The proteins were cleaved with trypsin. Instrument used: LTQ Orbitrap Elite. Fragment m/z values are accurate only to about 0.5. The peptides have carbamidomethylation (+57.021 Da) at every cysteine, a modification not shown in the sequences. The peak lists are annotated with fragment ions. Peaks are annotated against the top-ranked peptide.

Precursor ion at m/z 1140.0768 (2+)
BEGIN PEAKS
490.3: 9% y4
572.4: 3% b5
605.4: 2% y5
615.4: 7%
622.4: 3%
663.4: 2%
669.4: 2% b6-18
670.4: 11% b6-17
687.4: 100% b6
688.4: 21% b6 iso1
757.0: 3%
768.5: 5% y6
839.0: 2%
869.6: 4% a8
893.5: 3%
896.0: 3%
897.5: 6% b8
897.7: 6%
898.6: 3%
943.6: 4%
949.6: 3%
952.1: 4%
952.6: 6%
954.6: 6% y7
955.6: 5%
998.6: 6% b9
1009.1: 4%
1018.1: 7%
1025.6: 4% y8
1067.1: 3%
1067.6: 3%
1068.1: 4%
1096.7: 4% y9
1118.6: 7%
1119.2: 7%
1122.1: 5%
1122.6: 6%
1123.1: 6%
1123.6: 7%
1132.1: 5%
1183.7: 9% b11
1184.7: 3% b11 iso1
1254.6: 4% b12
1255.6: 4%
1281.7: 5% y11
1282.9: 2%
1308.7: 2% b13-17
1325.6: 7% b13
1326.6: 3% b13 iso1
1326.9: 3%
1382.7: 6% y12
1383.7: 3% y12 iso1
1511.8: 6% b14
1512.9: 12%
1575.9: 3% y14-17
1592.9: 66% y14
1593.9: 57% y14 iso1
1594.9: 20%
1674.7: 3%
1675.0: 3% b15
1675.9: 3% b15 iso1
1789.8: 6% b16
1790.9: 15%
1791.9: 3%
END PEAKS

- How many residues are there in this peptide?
  It contains 20 residues.

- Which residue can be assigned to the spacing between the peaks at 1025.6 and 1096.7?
  The difference is 71.1, which corresponds to alanine (A), residue mass 71.0.

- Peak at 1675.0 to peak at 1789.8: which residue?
  Observed 114.8, residue mass 115.0, matched to aspartate (D).

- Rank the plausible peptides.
  RLTNSDPITGQAAWYDLMVK
Estimated confidence: 0.99

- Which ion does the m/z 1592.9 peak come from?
  m/z 1592.9 is identified as y14, representing the last 14 residues (PITGQAAWYDLMVK), charge 1+.